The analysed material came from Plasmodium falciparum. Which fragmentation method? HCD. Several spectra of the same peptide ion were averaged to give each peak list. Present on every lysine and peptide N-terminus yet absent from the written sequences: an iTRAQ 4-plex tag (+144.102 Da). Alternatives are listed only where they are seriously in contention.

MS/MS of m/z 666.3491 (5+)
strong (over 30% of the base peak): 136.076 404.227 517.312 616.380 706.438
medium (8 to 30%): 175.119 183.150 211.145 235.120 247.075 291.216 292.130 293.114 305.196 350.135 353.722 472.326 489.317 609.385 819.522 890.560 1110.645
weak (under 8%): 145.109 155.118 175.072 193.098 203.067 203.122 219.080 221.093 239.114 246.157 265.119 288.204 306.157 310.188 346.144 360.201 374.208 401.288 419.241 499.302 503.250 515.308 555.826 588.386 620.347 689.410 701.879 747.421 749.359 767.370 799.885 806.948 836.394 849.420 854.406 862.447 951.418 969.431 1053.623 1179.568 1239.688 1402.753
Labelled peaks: 175.119 y1 | 288.204 y2 | 401.288 y3 | 472.326 y4 | 609.385 y5 | 305.196 y5^2+ | 706.438 y6 | 353.722 y6^2+ | 819.522 y7 | 890.560 y8 | 1053.623 y9 | 1110.645 y10 | 555.826 y10^2+ | 1239.688 y11 | 620.347 y11^2+ | 1402.753 y12 | 701.879 y12^2+ | 806.948 y14^2+ | 246.157 b1 | 404.227 b3 | 517.312 b4 | 616.380 b5 | 747.421 b6 | 862.447 b7 | 689.410 y6-NH3 | 499.302 b4-H2O | 749.359 b14-H2O^2+ | 799.885 b15-H2O^2+ | 849.420 b16-H2O^2+ | 489.317 a4 | 588.386 a5 | 175.072 DS-CO internal | 183.150 PI-CO internal | 193.098 GY-CO internal | 203.067 DS internal | 211.145 PI internal | 219.080 MD-CO internal | 221.093 GY internal | 235.120 PH internal | 239.114 TH internal | 247.075 MD internal | 265.119 YE-CO internal | 292.130 GYA internal | 293.114 YE internal | 306.157 PHA internal | 346.144 VMD internal | 350.135 YEG internal | 374.208 PIY internal | 419.241 ALPH internal | 503.250 PIYE internal | 136.076 immonium Y | 145.109 cleaved tag
Top hit: TTGIVMDSGDGVTHTVPIYEGYALPHAILR
Assignment confidence: very high
Formula: C146[13C]3H235N38[15N]O45S | Backbone bonds with an ion: 19 of 29 | Stretches of unproven order: T2-G3, S8-V16, P17-I18